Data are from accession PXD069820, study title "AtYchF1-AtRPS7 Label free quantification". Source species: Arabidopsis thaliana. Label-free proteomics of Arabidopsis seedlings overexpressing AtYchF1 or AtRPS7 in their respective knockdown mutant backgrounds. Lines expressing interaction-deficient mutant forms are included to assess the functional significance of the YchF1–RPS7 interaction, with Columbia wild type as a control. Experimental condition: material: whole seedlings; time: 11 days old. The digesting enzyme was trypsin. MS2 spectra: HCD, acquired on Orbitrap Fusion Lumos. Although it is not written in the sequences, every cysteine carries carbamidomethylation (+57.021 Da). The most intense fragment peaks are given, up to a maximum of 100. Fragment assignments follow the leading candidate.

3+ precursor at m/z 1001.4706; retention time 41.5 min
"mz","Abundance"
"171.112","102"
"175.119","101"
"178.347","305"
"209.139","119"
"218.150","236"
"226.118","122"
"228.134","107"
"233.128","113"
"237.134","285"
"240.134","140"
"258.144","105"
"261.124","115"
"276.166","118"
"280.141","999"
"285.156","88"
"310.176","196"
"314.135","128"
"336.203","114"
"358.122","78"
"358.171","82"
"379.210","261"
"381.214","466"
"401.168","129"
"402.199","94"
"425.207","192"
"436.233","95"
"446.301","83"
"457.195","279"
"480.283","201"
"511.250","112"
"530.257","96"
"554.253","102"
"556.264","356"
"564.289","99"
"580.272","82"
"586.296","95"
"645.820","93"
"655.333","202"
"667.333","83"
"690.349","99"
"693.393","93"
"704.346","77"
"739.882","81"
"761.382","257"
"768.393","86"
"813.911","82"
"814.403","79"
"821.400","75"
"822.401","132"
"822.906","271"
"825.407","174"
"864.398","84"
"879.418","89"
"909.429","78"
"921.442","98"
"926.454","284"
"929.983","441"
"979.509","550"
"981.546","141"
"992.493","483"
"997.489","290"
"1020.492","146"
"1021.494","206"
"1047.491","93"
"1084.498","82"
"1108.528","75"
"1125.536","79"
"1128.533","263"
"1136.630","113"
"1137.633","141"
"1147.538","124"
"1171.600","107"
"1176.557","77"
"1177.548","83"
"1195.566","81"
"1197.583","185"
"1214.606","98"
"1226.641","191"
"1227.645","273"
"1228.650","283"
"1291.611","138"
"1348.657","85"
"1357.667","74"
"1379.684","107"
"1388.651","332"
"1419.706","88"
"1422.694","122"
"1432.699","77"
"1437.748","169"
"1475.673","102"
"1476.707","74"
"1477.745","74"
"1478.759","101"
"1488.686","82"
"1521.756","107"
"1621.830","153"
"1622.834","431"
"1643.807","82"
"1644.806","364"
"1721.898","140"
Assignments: 310.176 y2 | 425.207 y3 | 554.253 y4 | 667.333 y5 | 768.393 y6 | 825.407 y7 | 926.454 y8 | 997.489 y9 | 1128.533 y10 | 1291.611 y11 | 1388.651 y12 | 1475.673 y13 | 402.199 b3 | 530.257 b4 | 379.210 b6++ | 1214.606 b10 | 909.429 y8-NH3 | 556.264 y10-NH3++ | 1084.498 b9-NH3 | 1197.583 b10-NH3
Sequences that fit:
#1 K[Carbamyl]TEQVKDNDLPTDSPYMATGTLEDYK [fair]
#2 [Carbamyl]-KTEQVKDNDLPTDSPYMATGTLEDYK [speculative]
The fragments leave the site open.
Measured neutral mass: 3001.390 Da